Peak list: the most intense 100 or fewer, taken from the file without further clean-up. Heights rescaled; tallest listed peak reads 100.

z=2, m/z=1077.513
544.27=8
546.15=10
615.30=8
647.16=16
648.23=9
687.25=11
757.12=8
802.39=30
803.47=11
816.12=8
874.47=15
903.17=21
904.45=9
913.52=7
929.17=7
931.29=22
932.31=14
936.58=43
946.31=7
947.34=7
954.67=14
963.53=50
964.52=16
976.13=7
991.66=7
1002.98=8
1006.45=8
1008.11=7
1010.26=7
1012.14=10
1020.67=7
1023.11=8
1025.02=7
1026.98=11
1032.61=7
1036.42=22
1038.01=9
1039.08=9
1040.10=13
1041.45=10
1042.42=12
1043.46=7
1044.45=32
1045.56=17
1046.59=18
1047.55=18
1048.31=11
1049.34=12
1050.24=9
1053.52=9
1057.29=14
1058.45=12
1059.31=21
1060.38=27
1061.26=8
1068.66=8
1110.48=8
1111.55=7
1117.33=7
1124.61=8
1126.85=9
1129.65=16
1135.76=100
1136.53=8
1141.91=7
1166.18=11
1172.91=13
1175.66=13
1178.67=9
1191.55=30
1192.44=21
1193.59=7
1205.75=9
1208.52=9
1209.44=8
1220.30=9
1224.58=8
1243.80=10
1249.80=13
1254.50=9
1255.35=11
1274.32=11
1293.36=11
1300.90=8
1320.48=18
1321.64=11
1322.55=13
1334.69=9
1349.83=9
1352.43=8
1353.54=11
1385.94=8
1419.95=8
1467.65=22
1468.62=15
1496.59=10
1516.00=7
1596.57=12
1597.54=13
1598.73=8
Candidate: IDNSKEFEFIESQTSSHR
Match probability: 90%
Modified residues: none
Molecular formula: C92H140N26O34
Theoretical neutral mass: 2153.0025 Da
Matched intensity: 27%
Bond coverage: 7 of 17
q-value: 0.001
From protein: C-type lectin domain family 7 member A (Clec7a, Q6QLQ4)
Protein's organism: Mus musculus
Observed mass: 2153.011 Da
Order not fixed by the main ion series: I1-K5, S12-R18
Explained peaks:
y7: 802.39
y8: 931.29
y9: 1044.45
y10: 1191.55
y11: 1320.48
y12: 1467.65
y13: 1596.57
b6: 687.25
b9: 1110.48
b8-NH3: 946.31
b11-H2O: 1334.69
y16²⁺ or b8: 963.53
prec-H2O²⁺: 1068.66
y7 M+1: 803.47
y8 M+1: 932.31
y9 M+1: 1045.56
y10 M+1: 1192.44
y11 M+1: 1321.64
y12 M+1: 1468.62
y13 M+1: 1597.54

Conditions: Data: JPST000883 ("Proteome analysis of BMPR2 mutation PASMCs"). Sampled organism(s): Mus musculus. Sample details: material: pulmonary artery smooth muscle cells; genotype: BMPR2 mutant, PERK conditional knockout; treatment: hypoxia. Digestion: trypsin. Acquisition instrument: Orbitrap Fusion ETD. Fragment m/z values are accurate only to about 0.5.